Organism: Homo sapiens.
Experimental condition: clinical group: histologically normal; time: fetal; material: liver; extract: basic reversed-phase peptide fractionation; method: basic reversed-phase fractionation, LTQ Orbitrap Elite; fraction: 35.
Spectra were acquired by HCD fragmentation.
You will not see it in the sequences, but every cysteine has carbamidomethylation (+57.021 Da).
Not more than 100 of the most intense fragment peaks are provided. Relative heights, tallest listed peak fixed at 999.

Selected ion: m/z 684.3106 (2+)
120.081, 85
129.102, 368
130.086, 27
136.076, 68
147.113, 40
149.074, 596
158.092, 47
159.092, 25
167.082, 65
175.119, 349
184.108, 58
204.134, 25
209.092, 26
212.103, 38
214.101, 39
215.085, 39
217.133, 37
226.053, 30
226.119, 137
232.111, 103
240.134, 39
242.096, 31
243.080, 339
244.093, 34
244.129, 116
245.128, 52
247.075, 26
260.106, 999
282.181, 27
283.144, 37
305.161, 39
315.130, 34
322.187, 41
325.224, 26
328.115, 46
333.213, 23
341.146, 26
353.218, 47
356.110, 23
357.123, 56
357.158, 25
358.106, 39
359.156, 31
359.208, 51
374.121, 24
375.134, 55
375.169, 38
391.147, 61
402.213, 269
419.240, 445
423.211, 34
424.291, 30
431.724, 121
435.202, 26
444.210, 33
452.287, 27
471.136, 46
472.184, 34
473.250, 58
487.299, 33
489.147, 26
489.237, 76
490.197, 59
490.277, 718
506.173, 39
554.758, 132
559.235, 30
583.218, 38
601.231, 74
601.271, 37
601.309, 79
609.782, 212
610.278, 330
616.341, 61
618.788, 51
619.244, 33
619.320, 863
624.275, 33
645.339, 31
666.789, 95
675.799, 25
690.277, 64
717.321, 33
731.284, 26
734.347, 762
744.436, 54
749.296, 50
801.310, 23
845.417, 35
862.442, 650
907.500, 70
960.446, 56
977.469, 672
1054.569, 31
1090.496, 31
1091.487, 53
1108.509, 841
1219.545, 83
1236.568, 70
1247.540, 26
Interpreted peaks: 260.11 b2, 619.32 y5, 1108.51 y9, 734.35 y6, 490.28 y4, 977.47 y8, 862.44 y7, 419.24 y3, 175.12 y1, 243.08 b2-NH3, 610.28 y10-NH3++, 402.21 y3-NH3, 609.78 y10-H2O++, 554.76 y9++, 431.72 y7++, 244.13 DK internal, 232.11 a2, 120.08 imm(F), 1219.55 y10-NH3, 601.31 y5-H2O, 489.24 y8++, 1236.57 y10, 391.15 b3, 490.20 MDKD internal, 473.25 y4-NH3, 960.45 y8-NH3, 375.13 QMD internal, 1091.49 y9-NH3, 245.13 PF internal, 618.79 y10++, 749.30 b6, 158.09 y1-NH3, 322.19 y2, 305.16 y2-NH3, 506.17 b4, 375.17 MDK internal, 217.13 PF-CO internal, 845.42 y7-NH3, 423.21 y7-NH3++, 444.21 KDEA internal, 717.32 y6-NH3, 1090.50 y9-H2O, 242.10 b2-H2O, 359.16 DKD internal, 731.28 b6-H2O, 247.08 MD internal, 489.15 b4-NH3, 675.80 parent-NH3++, 374.12 b3-NH3
Assignment: MQMDKDEAPFR
Posterior probability: 99%
Formula: C57H90N16O19S2
Monoisotopic mass: 1366.6010 Da
Backbone bonds with an ion: 10 of 10
Protein: Microsomal triglyceride transfer protein large subunit (MTTP, P55157)
Location: 828-838
Protein's organism: Homo sapiens
Observed mass: 1366.607 Da
Residues the ladder does not order: none